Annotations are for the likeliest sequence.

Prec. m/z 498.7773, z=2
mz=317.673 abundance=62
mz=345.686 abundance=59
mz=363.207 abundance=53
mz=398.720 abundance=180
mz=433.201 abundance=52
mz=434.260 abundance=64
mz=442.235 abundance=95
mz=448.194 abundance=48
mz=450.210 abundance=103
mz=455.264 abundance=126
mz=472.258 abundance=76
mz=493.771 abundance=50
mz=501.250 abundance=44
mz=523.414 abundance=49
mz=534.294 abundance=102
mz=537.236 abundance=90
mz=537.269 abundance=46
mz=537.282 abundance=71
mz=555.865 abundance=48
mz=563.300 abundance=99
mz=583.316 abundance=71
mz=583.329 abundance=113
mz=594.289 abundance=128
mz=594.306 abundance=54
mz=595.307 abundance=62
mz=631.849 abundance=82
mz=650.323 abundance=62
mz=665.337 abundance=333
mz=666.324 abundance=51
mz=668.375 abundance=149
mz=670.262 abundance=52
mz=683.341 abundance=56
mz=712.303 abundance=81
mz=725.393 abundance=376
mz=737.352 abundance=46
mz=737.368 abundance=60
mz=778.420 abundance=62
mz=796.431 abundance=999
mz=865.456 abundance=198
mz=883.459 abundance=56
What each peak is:
363.207: y7++
398.720: y8++
434.260: y4
455.264: y9++
537.282: int PHSSK
563.300: b6
650.323: b7
668.375: y6
725.393: y7
737.352: b8
778.420: y8-H2O
796.431: y8
865.456: b9
Call: SLAGPHSSKL
ID confidence: very strong, 99%
Lower-ranked matches: nothing close
Modified residues: none | Chemical formula: C43H73N13O14 | Calculated mass: 995.5400 Da | Error: +0.1 ppm | Matched intensity: 54% | Bonds covered: 8 of 9 | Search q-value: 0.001 | Taxon: Mus musculus

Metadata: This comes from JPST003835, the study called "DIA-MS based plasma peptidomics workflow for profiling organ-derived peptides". The sample comes from Mus musculus. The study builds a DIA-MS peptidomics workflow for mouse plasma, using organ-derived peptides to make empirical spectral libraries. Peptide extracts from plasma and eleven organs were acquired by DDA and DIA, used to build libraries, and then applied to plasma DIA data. The sample: material: liver; extract: endogenous peptide extract. The peptides were not produced by a protease digestion step. Mass spectrometer: timsTOF HT.